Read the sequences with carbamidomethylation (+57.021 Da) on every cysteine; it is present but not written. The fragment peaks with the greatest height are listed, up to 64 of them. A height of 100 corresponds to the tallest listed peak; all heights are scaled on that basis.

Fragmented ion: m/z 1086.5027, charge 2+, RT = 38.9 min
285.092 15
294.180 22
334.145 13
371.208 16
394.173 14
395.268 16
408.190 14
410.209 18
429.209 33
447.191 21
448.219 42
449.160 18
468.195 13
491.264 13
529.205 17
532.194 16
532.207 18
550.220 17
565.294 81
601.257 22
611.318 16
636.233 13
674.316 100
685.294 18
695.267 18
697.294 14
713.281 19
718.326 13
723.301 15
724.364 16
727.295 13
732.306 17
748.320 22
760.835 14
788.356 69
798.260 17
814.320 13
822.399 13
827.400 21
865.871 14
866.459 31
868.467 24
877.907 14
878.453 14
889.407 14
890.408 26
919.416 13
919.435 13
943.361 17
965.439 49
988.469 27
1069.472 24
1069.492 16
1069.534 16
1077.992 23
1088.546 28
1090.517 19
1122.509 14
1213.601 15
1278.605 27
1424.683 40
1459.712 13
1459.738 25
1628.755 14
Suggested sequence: LEWDGFFSTTVTNPEPM[Oxidation]GK
Probability: 99%
Modifications: oxidation on M17
Monoisotopic mass: 2170.9881 Da
Species: Mus musculus
Order not shown by the fragments: L1-E2, F7-T10, P14-E15, P16-K19
Fragment ions:
285.092 15 unassigned
294.180 22 unassigned
334.145 13 y3-NH3
371.208 16 unassigned
394.173 14 unassigned
395.268 16 unassigned
408.190 14 unassigned
410.209 18 unassigned
429.209 33 b3
447.191 21 unassigned
448.219 42 y4
449.160 18 unassigned
468.195 13 unassigned
491.264 13 unassigned
529.205 17 unassigned
532.194 16 unassigned
532.207 18 unassigned
550.220 17 unassigned
565.294 81 unassigned
601.257 22 b5
611.318 16 unassigned
636.233 13 unassigned
674.316 100 y6
685.294 18 unassigned
695.267 18 unassigned
697.294 14 unassigned
713.281 19 unassigned
718.326 13 unassigned
723.301 15 unassigned
724.364 16 unassigned
727.295 13 unassigned
732.306 17 unassigned
748.320 22 b6
760.835 14 unassigned
788.356 69 y7
798.260 17 unassigned
814.320 13 unassigned
822.399 13 unassigned
827.400 21 unassigned
865.871 14 unassigned
866.459 31 unassigned
868.467 24 unassigned
877.907 14 unassigned
878.453 14 unassigned
889.407 14 y8
890.408 26 unassigned
919.416 13 unassigned
919.435 13 unassigned
943.361 17 unassigned
965.439 49 y17^2
988.469 27 y9
1069.472 24 unassigned
1069.492 16 unassigned
1069.534 16 unassigned
1077.992 23 prec-NH3^2
1088.546 28 unassigned
1090.517 19 unassigned
1122.509 14 unassigned
1213.601 15 y12-CH4SO
1278.605 27 unassigned
1424.683 40 y13
1459.712 13 unassigned
1459.738 25 unassigned
1628.755 14 y15
Probably mixed in: FADDTYTESYISTIGVDFK, charge 2, m/z 1086.51; its peaks: 294.180: y2, 565.294: y5, 814.320: b7, 866.459: y8, 943.361: b8

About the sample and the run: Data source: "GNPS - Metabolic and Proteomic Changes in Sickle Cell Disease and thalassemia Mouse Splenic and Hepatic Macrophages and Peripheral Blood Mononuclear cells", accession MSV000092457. The biological material was derived from Mus musculus. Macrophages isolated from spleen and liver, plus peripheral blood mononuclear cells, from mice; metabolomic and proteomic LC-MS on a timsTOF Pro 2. enzyme=trypsin. The mass spectrometer used for acquisition was timsTOF Pro 2.